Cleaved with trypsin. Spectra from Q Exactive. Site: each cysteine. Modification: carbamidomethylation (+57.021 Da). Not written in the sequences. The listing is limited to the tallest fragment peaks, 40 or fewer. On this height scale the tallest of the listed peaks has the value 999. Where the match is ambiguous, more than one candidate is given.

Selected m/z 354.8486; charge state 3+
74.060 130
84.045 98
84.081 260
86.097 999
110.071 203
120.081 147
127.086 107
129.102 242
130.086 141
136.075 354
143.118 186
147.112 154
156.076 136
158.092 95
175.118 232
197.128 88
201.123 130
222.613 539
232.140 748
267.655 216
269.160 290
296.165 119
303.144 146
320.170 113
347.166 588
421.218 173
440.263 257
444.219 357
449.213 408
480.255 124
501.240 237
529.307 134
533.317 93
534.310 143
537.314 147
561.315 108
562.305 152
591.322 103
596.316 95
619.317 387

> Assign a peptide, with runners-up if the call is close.
YRELGPDGR, very high, 99%

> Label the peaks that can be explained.
86.097 immonium L/I; 232.140 y2; 347.166 y3; 222.613 y4^2+; 449.213 b3; 619.317 b5; 444.219 y4; 136.075 immonium Y; 501.240 y5; 175.118 y1; 421.218 a3; 303.144 b2-17; 320.170 b2; 591.322 a5; 84.045 immonium E-18; 596.316 y6-18; 158.092 y1-17

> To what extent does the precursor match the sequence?
That is an error of -1.3 ppm, since the calculated m/z is 354.8491.

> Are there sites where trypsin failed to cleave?
1 missed, following R2.

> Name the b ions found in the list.
b2, b3 and b5.